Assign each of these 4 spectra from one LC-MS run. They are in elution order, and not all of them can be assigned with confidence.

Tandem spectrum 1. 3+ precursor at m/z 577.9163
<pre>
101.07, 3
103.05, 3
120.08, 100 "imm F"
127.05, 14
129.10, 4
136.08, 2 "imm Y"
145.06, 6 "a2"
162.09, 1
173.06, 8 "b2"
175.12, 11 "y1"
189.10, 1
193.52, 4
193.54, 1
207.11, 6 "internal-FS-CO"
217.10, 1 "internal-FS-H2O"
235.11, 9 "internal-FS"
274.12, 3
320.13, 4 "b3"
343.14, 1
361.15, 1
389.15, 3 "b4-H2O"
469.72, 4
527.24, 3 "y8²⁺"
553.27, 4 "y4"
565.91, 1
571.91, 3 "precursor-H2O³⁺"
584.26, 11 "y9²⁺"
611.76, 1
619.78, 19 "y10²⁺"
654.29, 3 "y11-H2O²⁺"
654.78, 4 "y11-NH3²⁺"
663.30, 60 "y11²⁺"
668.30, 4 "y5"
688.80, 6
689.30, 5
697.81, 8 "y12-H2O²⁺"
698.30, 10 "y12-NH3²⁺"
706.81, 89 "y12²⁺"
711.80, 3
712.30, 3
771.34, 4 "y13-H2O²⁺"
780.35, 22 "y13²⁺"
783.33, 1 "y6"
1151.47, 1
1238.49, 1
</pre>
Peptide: GDFSSANNRDN(deam)TYNR
Match confidence: 90%
Other possibilities: GDFSSANNRDNTYN(deam)R, probability 5%
The doubt is over which residue is modified.

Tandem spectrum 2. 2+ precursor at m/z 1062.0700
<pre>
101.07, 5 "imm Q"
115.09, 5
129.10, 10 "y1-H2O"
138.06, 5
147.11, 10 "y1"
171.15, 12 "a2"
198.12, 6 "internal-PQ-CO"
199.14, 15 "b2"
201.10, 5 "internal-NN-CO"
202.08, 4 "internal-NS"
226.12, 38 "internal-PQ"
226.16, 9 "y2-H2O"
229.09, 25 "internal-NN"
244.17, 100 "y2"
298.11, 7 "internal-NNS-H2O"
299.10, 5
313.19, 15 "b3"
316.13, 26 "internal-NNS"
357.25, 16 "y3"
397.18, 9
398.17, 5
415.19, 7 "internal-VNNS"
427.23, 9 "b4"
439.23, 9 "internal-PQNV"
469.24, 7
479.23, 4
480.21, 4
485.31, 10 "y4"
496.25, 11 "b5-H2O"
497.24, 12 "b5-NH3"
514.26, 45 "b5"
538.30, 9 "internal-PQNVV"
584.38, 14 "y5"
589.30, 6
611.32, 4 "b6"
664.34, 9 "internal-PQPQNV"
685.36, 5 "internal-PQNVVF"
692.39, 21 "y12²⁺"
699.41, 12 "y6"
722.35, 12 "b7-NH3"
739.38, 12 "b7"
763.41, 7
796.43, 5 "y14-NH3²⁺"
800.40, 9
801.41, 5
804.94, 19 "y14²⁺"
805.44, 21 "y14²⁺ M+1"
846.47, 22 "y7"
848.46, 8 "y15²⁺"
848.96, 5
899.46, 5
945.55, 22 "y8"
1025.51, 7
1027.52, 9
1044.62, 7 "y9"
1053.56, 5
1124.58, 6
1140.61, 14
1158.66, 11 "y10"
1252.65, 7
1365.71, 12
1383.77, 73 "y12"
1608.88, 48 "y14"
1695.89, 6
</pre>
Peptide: VVNNSPQPQNVVFDVQIPK at M+1
Match confidence: 90%

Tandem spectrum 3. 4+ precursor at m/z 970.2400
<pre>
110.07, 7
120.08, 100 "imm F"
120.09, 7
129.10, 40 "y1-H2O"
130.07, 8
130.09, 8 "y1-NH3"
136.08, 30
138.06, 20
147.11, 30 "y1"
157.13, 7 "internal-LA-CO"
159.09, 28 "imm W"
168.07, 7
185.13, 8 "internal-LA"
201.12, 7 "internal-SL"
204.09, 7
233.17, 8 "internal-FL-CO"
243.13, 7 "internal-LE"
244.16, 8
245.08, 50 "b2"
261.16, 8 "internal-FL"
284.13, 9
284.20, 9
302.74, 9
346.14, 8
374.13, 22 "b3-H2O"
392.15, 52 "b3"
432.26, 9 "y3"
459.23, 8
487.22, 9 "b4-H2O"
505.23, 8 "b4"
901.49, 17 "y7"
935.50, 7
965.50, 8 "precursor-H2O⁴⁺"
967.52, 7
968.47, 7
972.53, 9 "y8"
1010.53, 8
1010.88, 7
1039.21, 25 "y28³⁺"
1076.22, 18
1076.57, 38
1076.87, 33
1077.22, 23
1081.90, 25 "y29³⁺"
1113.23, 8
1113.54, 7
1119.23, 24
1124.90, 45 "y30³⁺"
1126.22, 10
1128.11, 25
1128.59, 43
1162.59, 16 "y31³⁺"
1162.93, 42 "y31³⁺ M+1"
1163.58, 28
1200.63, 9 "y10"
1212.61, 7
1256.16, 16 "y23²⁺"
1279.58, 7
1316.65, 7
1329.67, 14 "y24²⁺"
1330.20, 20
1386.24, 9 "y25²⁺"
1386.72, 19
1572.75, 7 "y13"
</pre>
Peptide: EDFLEQSEQLFGAKPVSLTGKQEDDLANINQWVK at M+1
Match confidence: 75%
Other possibilities: EDFLEQSEQLFGAKPVSLTGKQ(deam)EDDLANINQWVK, probability 10%

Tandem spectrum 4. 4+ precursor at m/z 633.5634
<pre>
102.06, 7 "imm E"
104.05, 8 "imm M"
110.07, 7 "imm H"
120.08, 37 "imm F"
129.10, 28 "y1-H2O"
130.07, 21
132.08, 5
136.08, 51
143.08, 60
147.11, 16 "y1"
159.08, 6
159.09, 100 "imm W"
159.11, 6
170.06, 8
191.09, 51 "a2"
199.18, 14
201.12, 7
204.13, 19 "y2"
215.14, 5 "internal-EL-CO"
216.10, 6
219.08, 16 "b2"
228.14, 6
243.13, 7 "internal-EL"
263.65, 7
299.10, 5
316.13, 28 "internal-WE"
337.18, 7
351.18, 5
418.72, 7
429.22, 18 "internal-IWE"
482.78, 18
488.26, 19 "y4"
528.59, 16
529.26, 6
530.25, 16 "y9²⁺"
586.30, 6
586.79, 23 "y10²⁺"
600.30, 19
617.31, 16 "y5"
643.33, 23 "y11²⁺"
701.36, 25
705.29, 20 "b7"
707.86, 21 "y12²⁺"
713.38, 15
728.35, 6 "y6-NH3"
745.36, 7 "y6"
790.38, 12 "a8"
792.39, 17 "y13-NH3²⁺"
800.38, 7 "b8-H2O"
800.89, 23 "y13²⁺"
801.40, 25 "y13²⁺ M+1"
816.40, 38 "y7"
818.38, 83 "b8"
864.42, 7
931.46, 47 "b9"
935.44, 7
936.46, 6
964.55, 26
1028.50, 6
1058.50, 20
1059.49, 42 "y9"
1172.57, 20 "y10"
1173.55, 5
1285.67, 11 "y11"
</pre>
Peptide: SMGGKEDLIWELLN(deam)QAQEHFGK
Match confidence: 65%
Other possibilities: SMGGKEDLIWELLNQ(deam)AQEHFGK, probability 30%
The doubt is over which residue is modified.

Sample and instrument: The analysed material came from Homo sapiens. Development of a rapid single-run LC-MS workflow (plasma proteome profiling) to quantify hundreds of plasma proteomes, including from finger-prick blood, with 20 min gradients. Runs include reproducibility replicates, repeated sampling of individuals over days and times of day, serum from individuals over time, dilution and contamination tests, and pre-fractionated plasma for a deep reference proteome. Protein digestion was performed with trypsin. Precursors were fragmented using HCD.